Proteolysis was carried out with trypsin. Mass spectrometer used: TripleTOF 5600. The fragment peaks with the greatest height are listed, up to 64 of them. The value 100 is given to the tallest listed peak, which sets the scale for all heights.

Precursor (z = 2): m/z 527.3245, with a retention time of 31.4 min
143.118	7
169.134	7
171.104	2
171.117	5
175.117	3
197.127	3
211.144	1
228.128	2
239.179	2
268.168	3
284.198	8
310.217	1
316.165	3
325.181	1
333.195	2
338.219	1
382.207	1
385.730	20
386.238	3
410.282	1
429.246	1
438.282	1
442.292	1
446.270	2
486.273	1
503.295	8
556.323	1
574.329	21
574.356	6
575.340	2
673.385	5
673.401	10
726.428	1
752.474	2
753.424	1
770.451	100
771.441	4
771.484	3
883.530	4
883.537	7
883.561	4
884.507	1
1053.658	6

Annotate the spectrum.
a(2) 143.12
internal PV-CO 169.13
y(1) 175.12
internal PV 197.13
internal IP 211.14
b(3) 284.20
y(3)-NH3 316.17
y(8)²⁺ 385.73
y(4)-NH3 429.25
y(4) 446.27
y(5)-NH3 486.27
y(5) 503.30
y(6)-H2O 556.32
y(6) 574.33
y(7) 673.40
y(8)-NH3 753.42
y(8) 770.45
y(9) 883.54

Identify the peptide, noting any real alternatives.
AVIPVAGLGTR (99%)

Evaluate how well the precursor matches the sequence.
By calculation the m/z is 527.3244, which means an error of +0.2 ppm.

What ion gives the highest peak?
The peak at m/z 770.451 comes from y(8), that is, the last 8 residues (PVAGLGTR), charge 1+.